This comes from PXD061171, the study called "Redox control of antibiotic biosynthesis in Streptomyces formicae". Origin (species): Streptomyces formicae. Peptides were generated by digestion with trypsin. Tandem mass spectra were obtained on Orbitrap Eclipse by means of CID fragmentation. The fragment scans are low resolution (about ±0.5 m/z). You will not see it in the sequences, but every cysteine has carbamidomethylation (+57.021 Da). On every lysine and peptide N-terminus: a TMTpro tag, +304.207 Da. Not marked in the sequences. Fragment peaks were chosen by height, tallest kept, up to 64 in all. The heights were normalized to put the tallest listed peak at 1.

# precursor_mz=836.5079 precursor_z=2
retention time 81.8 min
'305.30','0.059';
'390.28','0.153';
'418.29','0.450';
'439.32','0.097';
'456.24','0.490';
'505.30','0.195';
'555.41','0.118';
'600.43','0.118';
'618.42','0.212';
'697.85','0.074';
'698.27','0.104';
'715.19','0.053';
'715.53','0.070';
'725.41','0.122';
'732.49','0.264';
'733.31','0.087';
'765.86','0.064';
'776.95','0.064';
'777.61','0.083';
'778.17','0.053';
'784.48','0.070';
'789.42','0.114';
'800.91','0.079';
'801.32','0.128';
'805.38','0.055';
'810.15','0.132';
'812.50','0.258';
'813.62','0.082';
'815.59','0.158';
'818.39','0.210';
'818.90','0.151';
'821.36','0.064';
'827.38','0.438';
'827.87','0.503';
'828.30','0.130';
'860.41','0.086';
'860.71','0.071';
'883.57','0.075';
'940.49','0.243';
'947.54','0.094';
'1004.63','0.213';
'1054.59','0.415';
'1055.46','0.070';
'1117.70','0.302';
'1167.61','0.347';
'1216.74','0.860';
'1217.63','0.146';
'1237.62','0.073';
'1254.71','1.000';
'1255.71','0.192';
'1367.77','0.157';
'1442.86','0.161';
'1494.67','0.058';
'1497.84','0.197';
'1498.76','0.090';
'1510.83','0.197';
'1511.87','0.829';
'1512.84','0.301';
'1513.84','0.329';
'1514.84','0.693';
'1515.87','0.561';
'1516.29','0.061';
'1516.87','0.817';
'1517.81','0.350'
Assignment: LSLNGASGIVPLAR (0.99)
PTMs: only the fixed ones
Calculated mass: 1671.0004 Da
Precursor mass error: +0.5 ppm
Share of listed intensity explained: 53%
Bond coverage: 11 of 13
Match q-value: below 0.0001
Measured neutral mass: 1671.001 Da
Fragment matches:
y4 456.24
y5 555.41
y7 725.41
y8 812.50
y9 883.57
y10 940.49
y11 1054.59
y12 1167.61
y13 1254.71
b1 418.29
b2 505.30
b3 618.42
b4 732.49
b5 789.42
b6 860.41
b7 947.54
b8 1004.63
b9 1117.70
b10 1216.74
b13 1497.84
y4-17 439.32
y13-17 1237.62
b3-18 600.43
b4-17 715.53
a1 390.28
precursor-18^2 827.87
b4+i 733.31
y8+i 813.62
y11+i 1055.46
b10+i 1217.63
y13+i 1255.71
b13+i 1498.76